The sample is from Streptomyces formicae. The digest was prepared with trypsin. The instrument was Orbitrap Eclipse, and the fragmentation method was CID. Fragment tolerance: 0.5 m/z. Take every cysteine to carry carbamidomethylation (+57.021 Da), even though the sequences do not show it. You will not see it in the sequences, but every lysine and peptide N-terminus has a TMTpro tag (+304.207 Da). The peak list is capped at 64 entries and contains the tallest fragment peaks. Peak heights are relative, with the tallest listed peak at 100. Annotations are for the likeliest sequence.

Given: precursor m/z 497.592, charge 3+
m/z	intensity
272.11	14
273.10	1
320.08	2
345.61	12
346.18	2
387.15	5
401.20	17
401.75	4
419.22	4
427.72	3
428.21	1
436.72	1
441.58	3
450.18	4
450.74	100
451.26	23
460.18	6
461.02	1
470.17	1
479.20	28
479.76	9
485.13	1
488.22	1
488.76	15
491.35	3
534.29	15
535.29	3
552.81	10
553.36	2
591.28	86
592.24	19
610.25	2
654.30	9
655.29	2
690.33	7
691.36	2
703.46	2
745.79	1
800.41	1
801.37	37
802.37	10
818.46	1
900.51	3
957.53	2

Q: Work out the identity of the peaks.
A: 272.11 = y2 | 387.15 = y3 | 534.29 = y4 | 591.28 = y5 | 690.33 = y6 | 345.61 = y6 2+ | 419.22 = y7 2+ | 654.30 = b3 | 801.37 = b4 | 401.20 = b4 2+ | 900.51 = b5 | 450.74 = b5 2+ | 957.53 = b6 | 479.20 = b6 2+ | 552.81 = b7 2+ | 610.25 = b8 2+ | 535.29 = y4 isotope | 592.24 = y5 isotope | 655.29 = b3 isotope | 691.36 = y6 isotope | 802.37 = b4 isotope

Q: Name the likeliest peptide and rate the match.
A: AYDFVGFDPR
Reliability: 99%

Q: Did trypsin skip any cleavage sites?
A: Count: 0.

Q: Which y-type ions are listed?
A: y2, y3, y4, y5, y6 and y7.

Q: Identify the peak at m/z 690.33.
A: At m/z 690.33: y6, corresponding to the last 6 residues (VGFDPR), charge 1+.